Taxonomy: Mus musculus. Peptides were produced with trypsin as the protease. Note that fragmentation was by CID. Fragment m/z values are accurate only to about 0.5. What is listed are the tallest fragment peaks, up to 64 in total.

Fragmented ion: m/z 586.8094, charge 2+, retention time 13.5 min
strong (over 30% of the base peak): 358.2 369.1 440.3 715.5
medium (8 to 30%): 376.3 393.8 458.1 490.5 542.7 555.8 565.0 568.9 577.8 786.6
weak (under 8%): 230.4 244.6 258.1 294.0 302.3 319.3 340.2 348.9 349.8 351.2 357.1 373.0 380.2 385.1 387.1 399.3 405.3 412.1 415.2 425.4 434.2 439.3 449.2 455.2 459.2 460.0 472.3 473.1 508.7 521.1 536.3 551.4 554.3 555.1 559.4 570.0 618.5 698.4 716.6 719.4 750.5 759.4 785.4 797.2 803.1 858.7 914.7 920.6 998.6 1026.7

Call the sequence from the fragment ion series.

The precursor, m/z 586.8094 with charge state 2+, has neutral mass 1171.604 Da.

Reading from the C-terminal end, the y series starts at water plus a proton (19.018):
y1 376.3: +357.3 = K(+229.16)
y2 490.5: +114.2 = N
y3 618.5: +128.0 = Q
y4 715.5: +97.0 = P
y5 786.6: +71.1 = A
From: last y ion; to: whole peptide (MH+); difference: 386.0 = an unread stretch

So far the sequence reads [386.0 Da]APQNK[TMT6plex], with masses in place of the unread parts.

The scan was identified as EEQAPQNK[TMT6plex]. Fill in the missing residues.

- EEQ: calculated 386.144, observed 386.0
Calculated mass 1171.604 Da; observed 1171.604 Da.

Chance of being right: 99%
Identified fragments: 376.3 -> y1+ | 490.5 -> y2+ | 618.5 -> y3+ | 715.5 -> y4+ | 786.6 -> y5+ | 393.8 -> y5++ | 387.1 -> b3+ | 698.4 -> y4-NH3+ | 1026.7 -> y7-NH3+ | 369.1 -> b3-H2O+ | 440.3 -> b4-H2O+ | 358.2 -> y4++ or y1-H2O+ | 458.1 -> b4+ or y6++ | 577.8 -> precursor-H2O++ | 716.6 -> y4+ iso1